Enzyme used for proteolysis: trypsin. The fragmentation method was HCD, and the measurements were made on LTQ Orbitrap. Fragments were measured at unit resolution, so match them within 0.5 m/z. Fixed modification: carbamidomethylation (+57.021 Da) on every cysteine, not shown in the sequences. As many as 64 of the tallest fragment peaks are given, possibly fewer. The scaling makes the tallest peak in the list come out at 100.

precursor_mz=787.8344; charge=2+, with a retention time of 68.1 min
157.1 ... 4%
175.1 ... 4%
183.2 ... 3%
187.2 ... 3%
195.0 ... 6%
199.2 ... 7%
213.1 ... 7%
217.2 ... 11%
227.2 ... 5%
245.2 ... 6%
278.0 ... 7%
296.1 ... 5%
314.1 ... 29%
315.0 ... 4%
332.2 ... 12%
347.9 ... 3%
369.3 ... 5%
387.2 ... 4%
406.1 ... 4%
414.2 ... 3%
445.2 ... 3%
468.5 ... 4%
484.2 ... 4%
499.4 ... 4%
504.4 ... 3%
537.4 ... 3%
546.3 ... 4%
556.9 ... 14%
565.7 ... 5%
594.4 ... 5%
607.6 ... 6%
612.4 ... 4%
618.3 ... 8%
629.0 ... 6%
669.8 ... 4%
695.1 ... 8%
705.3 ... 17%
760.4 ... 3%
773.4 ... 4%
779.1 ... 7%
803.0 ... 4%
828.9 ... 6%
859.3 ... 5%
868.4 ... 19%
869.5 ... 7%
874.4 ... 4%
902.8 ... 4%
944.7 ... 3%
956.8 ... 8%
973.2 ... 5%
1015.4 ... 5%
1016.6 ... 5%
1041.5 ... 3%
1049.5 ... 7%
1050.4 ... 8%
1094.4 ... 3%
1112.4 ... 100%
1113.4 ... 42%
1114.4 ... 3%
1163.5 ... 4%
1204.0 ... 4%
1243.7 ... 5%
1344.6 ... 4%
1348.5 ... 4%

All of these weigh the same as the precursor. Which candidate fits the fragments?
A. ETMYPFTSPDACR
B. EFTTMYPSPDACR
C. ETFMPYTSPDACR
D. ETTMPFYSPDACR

D
Matching b and y ions: 7 for A, 5 for B, 5 for C and 11 for D.

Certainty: firm
Peak annotations: y1-H2O 157.1, y1 175.1, b2-H2O 213.1, b3-H2O 314.1, b3 332.2, b4-H2O 445.2, y9^2+ 556.9, y5 618.3, y6 705.3, y7 868.4, y7 isotope 869.5, y8 1015.4, y9-H2O 1094.4, y9 1112.4, y9 isotope 1113.4, y10 1243.7, y11 1344.6